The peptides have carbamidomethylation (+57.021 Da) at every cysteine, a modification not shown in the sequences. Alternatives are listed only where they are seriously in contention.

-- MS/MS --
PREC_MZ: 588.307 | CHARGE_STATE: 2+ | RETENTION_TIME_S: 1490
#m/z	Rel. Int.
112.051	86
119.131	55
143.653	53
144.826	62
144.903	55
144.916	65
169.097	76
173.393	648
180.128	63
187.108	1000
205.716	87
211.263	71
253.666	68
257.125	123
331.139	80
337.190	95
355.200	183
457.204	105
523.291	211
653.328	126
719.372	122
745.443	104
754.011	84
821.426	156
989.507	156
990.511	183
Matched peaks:
  187.11 y2
  355.20 y4
  523.29 y6
  257.13 b3
  457.20 b5
  653.33 b7
  821.43 b9
  989.51 b11
  169.10 y2-18
  337.19 y4-18
  990.51 b11 M+1
Putative IDs:
  AGQAEPVPAPAPA (highly likely)
Modified residues: none | Molecular formula: C52H82N14O17 | Neutral mass: 1174.599 Da | Residues whose order the peaks leave open: A1-Q3, A4-E5, P6-V7, P8-A9, P10-A11, P12-A13

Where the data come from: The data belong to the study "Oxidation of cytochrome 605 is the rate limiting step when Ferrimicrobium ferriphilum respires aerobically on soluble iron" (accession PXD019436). The biological material was derived from Ferrimicrobium acidiphilum DSM 19497. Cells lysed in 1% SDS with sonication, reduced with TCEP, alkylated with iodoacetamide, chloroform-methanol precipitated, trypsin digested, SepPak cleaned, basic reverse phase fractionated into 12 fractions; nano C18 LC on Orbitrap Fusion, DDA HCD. Conditions of this sample: run type: fraction series; strain: DSM 19497; material: cells; fraction: basic reverse phase fraction 01. Proteolytic enzyme: trypsin. The mass spectrometer used was Orbitrap Fusion, with HCD as the fragmentation method.